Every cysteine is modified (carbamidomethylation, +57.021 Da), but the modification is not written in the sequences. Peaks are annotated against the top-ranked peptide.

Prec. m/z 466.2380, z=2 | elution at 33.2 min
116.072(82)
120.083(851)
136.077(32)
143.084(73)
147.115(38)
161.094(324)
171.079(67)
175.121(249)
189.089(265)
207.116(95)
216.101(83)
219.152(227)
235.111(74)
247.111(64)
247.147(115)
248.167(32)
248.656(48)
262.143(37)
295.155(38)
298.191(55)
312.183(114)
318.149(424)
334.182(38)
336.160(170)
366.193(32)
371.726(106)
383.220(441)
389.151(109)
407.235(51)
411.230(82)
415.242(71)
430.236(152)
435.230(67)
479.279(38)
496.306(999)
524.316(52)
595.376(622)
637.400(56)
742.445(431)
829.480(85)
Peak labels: y1 = 147.115, y2 = 262.143, y4 = 430.236, b3 = 389.151, a2 = 247.111, immonium Y = 136.077
Best candidate: (-17.03)-QYNLPADK
Confidence in the match: 0.90
Monoisotopic mass: 930.4447 Da | Error: +18.0 ppm | Bond coverage: 4 of 7 | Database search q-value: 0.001 | Source protein: NAD(P)/FAD-dependent oxidoreductase (RAK27_00695, A0AAW9K4A7) | Protein positions: 182-189 | Species: Carnobacterium maltaromaticum | Precursor neutral mass: 930.461 Da

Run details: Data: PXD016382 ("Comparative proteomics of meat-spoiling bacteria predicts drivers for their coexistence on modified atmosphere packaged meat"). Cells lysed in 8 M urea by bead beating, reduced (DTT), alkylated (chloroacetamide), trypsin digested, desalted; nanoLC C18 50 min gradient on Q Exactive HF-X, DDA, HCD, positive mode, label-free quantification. Sample details: material: bacterial cells; medium: meat simulation medium; time: exponential growth phase. Proteolysis was carried out with trypsin. Instrument = Q Exactive HF-X; fragmentation = HCD.